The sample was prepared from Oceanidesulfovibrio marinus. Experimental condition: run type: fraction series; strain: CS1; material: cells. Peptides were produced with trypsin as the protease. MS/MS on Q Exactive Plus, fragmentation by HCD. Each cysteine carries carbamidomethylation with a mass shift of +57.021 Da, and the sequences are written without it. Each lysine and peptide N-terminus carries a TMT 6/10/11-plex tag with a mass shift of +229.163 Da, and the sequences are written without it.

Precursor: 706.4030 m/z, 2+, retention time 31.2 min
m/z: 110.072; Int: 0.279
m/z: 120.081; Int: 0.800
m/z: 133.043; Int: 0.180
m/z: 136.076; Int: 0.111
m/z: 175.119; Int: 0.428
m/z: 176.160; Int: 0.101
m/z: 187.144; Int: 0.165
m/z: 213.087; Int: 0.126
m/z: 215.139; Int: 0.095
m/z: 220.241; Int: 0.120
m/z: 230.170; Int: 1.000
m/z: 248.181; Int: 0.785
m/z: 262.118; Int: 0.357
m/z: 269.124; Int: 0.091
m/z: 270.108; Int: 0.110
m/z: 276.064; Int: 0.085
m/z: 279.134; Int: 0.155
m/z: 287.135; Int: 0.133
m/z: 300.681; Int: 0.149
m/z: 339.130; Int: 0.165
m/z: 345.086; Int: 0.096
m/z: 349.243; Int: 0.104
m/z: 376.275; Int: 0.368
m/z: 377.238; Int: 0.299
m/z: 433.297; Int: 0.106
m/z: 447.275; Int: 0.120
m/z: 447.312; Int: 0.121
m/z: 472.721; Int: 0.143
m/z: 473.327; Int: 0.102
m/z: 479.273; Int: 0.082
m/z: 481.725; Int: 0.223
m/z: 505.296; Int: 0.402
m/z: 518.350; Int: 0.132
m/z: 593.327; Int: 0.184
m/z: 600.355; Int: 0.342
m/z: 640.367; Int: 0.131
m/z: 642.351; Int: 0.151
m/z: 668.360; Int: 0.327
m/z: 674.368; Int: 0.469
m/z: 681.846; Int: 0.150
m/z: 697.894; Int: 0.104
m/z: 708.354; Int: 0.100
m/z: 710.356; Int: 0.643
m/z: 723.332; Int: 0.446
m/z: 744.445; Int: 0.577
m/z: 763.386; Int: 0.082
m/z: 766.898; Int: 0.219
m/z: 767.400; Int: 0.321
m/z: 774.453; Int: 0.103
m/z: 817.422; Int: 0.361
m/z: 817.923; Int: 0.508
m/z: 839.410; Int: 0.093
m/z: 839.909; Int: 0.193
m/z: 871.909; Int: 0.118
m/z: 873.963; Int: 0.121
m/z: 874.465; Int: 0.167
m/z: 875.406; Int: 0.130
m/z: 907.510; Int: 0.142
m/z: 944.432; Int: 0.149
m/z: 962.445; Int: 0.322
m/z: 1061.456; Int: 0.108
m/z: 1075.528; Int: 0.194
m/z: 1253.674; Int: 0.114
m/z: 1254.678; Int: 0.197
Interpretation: FQYPEAAK
Certainty: 99%
PTMs: only the fixed ones
Molecular formula: C61[13C]8H104N12[15N]2O17
Precursor error: +0.1 ppm
Share of listed intensity explained: 31%
Bond coverage: 6 of 7
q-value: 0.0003
Organism: Oceanidesulfovibrio marinus
Residues the ladder does not order: P4-E5
What each peak is:
230.17: whole tag
120.08: imm F
744.45: y5
505.30: b2
376.28: y1
668.36: b3
377.24: b1
907.51: y6
518.35: y3
640.37: a3
447.31: y2
136.08: imm Y
697.89: precursor-NH3++
349.24: a1